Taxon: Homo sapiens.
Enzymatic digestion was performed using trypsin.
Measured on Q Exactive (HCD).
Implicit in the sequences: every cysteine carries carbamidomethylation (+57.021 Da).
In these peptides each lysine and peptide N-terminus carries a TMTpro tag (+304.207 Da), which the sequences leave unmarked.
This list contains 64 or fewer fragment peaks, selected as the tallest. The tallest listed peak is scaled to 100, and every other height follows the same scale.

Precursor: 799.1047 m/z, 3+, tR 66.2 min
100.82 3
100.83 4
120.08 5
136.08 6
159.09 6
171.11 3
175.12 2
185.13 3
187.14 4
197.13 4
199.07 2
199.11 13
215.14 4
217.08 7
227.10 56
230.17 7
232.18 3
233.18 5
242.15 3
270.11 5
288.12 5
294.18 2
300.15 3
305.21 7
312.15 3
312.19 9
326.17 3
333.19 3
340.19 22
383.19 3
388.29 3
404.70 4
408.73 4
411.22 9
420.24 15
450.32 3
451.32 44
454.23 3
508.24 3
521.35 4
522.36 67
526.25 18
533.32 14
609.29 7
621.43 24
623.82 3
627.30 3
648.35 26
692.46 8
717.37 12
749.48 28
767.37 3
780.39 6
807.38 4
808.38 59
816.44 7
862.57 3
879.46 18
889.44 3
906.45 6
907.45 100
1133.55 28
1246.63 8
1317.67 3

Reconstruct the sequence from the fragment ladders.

The precursor ion at m/z 799.1047 carries charge 3+, so its neutral mass is 2394.292 Da.

The y-ion series, read from the C-terminus, with a start of 19.018 (water plus a proton):
y1 451.32: +432.30 = K(+304.21)
y2 522.36: +71.04 = A
y3 621.43: +99.07 = V
y4 692.46: +71.03 = A
y5 749.48: +57.02 = G
y6 862.57: +113.09 = L/I
Step from the last y ion to MH+: 1532.73 = a stretch of undetermined residues

From a start of one proton (1.007), the b ions read from the N-terminal end:
b1 420.24: +419.23 = D with the terminal +304.21
b2 533.32: +113.08 = L/I
b3 648.35: +115.03 = maybe D
b4 808.38: +160.03 = C(+57.02)
b5 907.45: +99.07 = V
b7 1133.55: +226.10 = possibly E + P
b8 1246.63: +113.08 = L/I
b9 1317.67: +71.04 = A

Across the two ladders, b 1317.67 to the complement of y 862.57: 216.07 = possibly D + T, or E + S

Together the steps give DL{115.03}CV{226.10}LA{216.07}LGAVAK, with each open stretch written as its mass. L = Leu or Ile.

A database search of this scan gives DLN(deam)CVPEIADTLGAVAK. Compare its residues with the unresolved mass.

The gap of 115.03 is N(deam), calculated 115.027.
The gap of 226.10 is PE, calculated 226.095.
The gap of 216.07 is DT, calculated 216.075.
The peptide's calculated mass is 2394.296 Da.

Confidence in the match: very strong
Peak annotations:
mz,ion
171.11,int. LG
185.13,int. IA
187.14,int. TL-CO
197.13,int. VP
199.07,int. DT-H2O
199.11,int. PE-CO
215.14,int. TL
217.08,int. DT
227.10,int. PE
242.15,int. LGA
270.11,int. ADT-H2O
288.12,int. ADT
300.15,int. IAD
305.21,intact tag
326.17,int. VPE
340.19,int. PEI
411.22,int. PEIA
420.24,b1
451.32,y1
522.36,y2
526.25,int. PEIAD
533.32,b2
621.43,y3
627.30,int. PEIADT
648.35,b3
692.46,y4
749.48,y5
780.39,a4
808.38,b4
862.57,y6
879.46,a5
889.44,b5-H2O
907.45,b5
1133.55,b7
1246.63,b8
1317.67,b9